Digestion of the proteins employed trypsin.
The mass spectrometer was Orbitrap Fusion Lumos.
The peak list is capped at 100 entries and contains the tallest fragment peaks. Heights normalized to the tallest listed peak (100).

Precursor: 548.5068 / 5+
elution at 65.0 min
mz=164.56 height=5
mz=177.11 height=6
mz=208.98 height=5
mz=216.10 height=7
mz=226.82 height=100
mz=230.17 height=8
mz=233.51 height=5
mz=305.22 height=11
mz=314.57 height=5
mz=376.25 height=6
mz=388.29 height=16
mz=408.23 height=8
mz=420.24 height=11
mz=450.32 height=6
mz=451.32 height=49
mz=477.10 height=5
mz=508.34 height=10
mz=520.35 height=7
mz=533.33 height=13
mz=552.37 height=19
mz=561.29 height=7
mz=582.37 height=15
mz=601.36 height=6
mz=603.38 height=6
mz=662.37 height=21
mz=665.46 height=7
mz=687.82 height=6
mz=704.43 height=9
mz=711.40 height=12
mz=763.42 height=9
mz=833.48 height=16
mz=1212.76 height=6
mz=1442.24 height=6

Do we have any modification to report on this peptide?
Yes, specifically a TMTpro tag on the N-terminus, a TMTpro tag on K13 and a TMTpro tag on K16.

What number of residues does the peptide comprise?
It has 16 residues.

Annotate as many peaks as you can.
451.32: y1 +K[+304.2071]; 552.37: y2 +T; 665.46: y3 +L; 420.24: b1 +[+304.2071]-D; 533.33: b2 +L; 662.37: b3 +E; 763.42: b4 +T; 305.22: tag ion

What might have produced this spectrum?
[+304.2071]-DLETQSQDGTFDK[+304.2071]LTK[+304.2071]
Est. probability: 0.99
Lower-ranked matches: none